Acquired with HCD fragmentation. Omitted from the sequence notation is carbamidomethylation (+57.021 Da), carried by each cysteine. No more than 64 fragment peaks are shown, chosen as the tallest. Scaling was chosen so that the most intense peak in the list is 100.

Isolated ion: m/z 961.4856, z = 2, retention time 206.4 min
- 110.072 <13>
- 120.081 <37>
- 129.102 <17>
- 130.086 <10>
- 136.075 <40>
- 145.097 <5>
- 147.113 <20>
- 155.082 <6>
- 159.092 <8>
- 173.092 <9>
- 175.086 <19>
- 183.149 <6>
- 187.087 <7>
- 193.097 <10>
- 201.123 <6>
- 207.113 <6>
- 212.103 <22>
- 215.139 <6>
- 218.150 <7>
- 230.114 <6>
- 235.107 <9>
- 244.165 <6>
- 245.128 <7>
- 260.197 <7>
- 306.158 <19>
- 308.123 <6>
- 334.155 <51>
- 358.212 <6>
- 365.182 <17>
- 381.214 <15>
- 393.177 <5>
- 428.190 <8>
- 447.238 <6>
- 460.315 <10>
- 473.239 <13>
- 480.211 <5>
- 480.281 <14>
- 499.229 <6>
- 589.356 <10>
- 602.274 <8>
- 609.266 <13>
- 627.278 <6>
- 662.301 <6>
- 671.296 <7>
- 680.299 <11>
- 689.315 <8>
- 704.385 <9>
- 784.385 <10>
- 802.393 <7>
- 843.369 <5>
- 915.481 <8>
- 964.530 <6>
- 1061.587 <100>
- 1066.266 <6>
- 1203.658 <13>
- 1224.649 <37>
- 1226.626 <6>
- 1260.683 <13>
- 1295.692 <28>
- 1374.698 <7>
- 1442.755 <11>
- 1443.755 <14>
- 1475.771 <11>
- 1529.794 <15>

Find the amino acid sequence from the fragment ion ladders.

The precursor ion (m/z 961.4856, charge 2+) has a neutral mass of 1920.957 Da.

Reading from the C-terminal end, the y series starts at water plus a proton (19.018):
y1 147.113: +128.095 = K
y2 260.197: +113.084 = L/I
y4 460.315: +200.118 = a gap consistent with L/I + S, or T + V
y5 589.356: +129.041 = E
y6 704.385: +115.029 = D
y8 964.530: +260.145 = a gap consistent with F + L/I
y9 1061.587: +97.057 = P
y10 1224.649: +163.062 = Y
y11 1295.692: +71.043 = A
y12 1442.755: +147.063 = F
y13 1529.794: +87.039 = S
Going from the last y ion to the whole peptide (MH+): 392.17 = residues left unassigned

From the N-terminus, the b series, with one proton (1.007) as its origin:
b2 173.092: +172.085 = a gap consistent with A + T
b3 230.114: +57.022 = G
b4 393.177: +163.063 = Y
b5 480.211: +87.034 = S
b6 627.278: +147.067 = F

Combined: <gap 172.085>GYSFAYP<gap 260.145>DE<gap 200.118>LK. These steps give only the mass of each gap. Mass does not tell L from I, so L stands for either.

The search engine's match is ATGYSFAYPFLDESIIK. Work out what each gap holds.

AT weighs 172.085, for the gap of 172.085.
FL weighs 260.152, for the gap of 260.145.
SI weighs 200.116, for the gap of 200.118.
Total: 1920.951 Da calculated, 1920.957 Da from the precursor.

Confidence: very strong
Interpreted peaks:
mz,ion
120.08,immonium F
129.10,y1-H2O+
130.09,y1-NH3+
136.08,immonium Y
145.10,a2+
147.11,y1+
155.08,b2-H2O+
173.09,b2+
201.12,internal SI
207.11,internal SF-CO
212.10,b3-H2O+
230.11,b3+
235.11,internal SF
245.13,internal PF
260.20,y2+
308.12,internal GYS
358.21,internal PFL
365.18,a4+
393.18,b4+
460.32,y4+
473.24,internal PFLD
480.21,b5+
589.36,y5+
609.27,b6-H2O+
627.28,b6+
680.30,b7-H2O+
689.32,internal PFLDES
704.39,y6+
843.37,b8-H2O+
964.53,y8+
1061.59,y9+
1224.65,y10+
1295.69,y11+
1442.76,y12+
1443.76,y12+ M+1
1529.79,y13+